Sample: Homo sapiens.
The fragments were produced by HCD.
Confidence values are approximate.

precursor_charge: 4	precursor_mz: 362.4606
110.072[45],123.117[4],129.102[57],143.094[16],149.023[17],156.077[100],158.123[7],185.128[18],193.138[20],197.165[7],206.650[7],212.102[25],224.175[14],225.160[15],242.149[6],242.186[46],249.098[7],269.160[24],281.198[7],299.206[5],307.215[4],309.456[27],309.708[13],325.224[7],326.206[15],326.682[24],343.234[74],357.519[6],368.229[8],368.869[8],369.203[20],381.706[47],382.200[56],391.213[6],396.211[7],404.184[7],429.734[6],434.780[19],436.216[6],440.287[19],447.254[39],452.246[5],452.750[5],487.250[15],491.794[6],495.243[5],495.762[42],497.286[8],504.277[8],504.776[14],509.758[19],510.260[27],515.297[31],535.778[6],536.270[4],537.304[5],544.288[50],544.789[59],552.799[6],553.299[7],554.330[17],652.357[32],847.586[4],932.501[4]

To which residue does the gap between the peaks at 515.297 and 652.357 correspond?
A residue mass of 137.059, that of histidine (H), matches the observed gap of 137.060.

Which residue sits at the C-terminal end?
The residue is histidine (H).

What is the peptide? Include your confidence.
  KLTPNLQHFVLH [almost certain]

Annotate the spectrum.
156.077 [y1]; 269.160 [y2]; 368.229 [y3]; 515.297 [y4]; 652.357 [y5]; 326.682 [y5(2+)]; 447.254 [y7(2+)]; 504.277 [y8(2+)]; 552.799 [y9(2+)]; 368.869 [y9(3+)]; 242.186 [b2]; 343.234 [b3]; 440.287 [b4]; 554.330 [b5]; 497.286 [y4-18]; 382.200 [y6-17(2+)]; 495.762 [y8-17(2+)]; 544.288 [y9-17(2+)]; 224.175 [b2-18]; 225.160 [b2-17]; 325.224 [b3-18]; 326.206 [b3-17]; 537.304 [b5-17]; 212.102 [int PN]; 242.149 [int LQ]; 110.072 [Imm-H]; 544.789 [y9-17(2+) 13C]; 553.299 [y9(2+) 13C]

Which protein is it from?
Rab proteins geranylgeranyltransferase component A 2 (CHML, P26374), residues 330 to 341.